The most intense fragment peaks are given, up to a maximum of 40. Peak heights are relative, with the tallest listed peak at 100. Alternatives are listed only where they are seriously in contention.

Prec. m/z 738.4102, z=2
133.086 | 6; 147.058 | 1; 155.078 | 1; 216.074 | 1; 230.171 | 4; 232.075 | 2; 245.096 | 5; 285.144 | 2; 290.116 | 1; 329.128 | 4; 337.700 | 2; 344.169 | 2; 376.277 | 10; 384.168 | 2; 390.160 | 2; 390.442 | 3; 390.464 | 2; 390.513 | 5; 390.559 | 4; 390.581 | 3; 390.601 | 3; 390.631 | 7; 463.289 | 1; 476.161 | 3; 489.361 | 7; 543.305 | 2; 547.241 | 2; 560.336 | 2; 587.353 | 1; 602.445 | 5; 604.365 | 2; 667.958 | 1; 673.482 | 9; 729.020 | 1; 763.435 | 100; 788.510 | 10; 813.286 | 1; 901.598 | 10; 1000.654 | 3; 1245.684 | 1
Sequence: C[Propionamide]GPM[Oxidation]VLDALIK[TMT6plex], probability 99%
PTMs: propionamide on C1, oxidation on M4 and a TMT 6/10/11-plex tag on K11; Molecular formula: C62[13C]4H115N14[15N]O18S2; Monoisotopic mass: 1474.8090 Da; Bonds covered: 9 of 10; Species: Mus musculus
Assignments: 788.510 is y(5); 901.598 is y(6); 376.277 is y(1); 673.482 is y(4); 489.361 is y(2); 602.445 is y(3); 329.128 is b(3); 230.171 is intact tag; 1000.654 is y(7); 476.161 is b(4); 232.075 is b(2); 147.058 is a(1)

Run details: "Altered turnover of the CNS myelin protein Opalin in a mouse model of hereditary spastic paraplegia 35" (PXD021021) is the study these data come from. Sampled organism(s): Mus musculus. Sample conditions: material: brain myelin; mixed conditions: wild type and FA2H knockout at 6, 13 and 17 months. Enzyme: trypsin. Run on LTQ Orbitrap Velos. Processing: isotope clusters collapsed and converted to charge 1; other peaks left as measured.